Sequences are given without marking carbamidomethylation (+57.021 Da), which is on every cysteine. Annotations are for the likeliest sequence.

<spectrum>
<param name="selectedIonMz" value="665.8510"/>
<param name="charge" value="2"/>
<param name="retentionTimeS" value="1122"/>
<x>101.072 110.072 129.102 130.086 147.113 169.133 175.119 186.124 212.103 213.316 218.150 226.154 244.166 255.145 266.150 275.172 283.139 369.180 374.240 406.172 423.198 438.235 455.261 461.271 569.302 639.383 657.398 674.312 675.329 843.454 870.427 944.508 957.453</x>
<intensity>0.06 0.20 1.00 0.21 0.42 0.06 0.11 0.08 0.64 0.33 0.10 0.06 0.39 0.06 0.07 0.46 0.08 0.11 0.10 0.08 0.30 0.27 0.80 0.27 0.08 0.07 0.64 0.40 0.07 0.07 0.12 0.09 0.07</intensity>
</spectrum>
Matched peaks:
129.102 y1-H2O
130.086 y1-NH3
147.113 y1
186.124 b2
218.150 y2
275.172 y3
283.139 b3-NH3
374.240 y4
461.271 y5
639.383 y7-H2O
657.398 y7
674.312 b7
843.454 y9
870.427 b9
944.508 y10
957.453 b10
Top hit: KGNSTADPVSVGAK
Assignment confidence: 99%
Other contenders: none
Chemical formula: C55H95N17O21
Calculated monoisotopic mass: 1329.6888 Da
Precursor mass error: -1.0 ppm
Bond coverage: 9 of 13
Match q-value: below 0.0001
Source protein: Inverted formin-2 (DPMN_113086, A0A9D4QQH9)
Position in protein: 1149-1162
Protein's organism: Dreissena polymorpha
Precursor neutral mass: 1329.687 Da
Order taken from the database: K1-G2, N3-S4, A6-D7, P8-V9

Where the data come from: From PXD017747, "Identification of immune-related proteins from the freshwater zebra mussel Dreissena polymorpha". Sample species: Dreissena polymorpha. enzyme=trypsin. Acquisition was done on Q Exactive HF.